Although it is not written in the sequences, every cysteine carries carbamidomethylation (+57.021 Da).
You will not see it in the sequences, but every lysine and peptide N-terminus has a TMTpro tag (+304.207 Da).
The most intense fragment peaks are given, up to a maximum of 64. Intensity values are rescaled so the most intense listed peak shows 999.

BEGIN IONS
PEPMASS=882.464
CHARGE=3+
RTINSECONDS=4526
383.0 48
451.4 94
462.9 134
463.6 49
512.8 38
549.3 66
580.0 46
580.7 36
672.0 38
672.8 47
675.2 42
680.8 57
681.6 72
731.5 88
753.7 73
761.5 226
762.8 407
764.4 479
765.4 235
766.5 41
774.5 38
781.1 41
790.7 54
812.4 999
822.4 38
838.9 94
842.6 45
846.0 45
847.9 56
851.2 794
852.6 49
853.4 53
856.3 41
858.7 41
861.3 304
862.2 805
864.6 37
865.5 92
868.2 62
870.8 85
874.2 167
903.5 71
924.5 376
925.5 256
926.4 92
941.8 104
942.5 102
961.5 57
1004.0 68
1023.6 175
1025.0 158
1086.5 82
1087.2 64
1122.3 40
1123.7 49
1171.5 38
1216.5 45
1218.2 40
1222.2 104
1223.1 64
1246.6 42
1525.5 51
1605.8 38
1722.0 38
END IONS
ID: ANATVDGLEQGYVVCPSEK
Estimated confidence: 0.90
Mods: only the fixed ones; Explained intensity: 49%; Backbone bonds with an ion: 7 of 18; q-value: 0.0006; Source protein: ATP-dependent RNA helicase DDX18 (DDX18, Q9NVP1); Residues: 393-411; Precursor neutral mass: 2644.370 Da; Residues whose order the peaks leave open: A1-V5, D6-G11, P16-E18
Interpreted peaks: b13++ at 812.4, y4+ at 764.4, b12++ at 762.8, y5+ at 924.5, b14++ at 861.3, y5+ 13C at 925.5, y4+ 13C at 765.4, b5+ at 761.5, y6+ at 1023.6, b17-H2O++ or b17-NH3++ at 1025.0, y5++ at 462.9, b15++ at 941.8, y1+ at 451.4, b11++ at 680.8, b14-H2O++ at 852.6, b13-NH3+ at 1605.8, b14+ at 1722.0

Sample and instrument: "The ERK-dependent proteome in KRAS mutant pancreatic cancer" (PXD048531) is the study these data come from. Source organism: Homo sapiens. The proteins had been digested by trypsin. These are CID spectra acquired on Orbitrap Fusion Lumos. Fragments were measured at unit resolution, so match them within 0.5 m/z.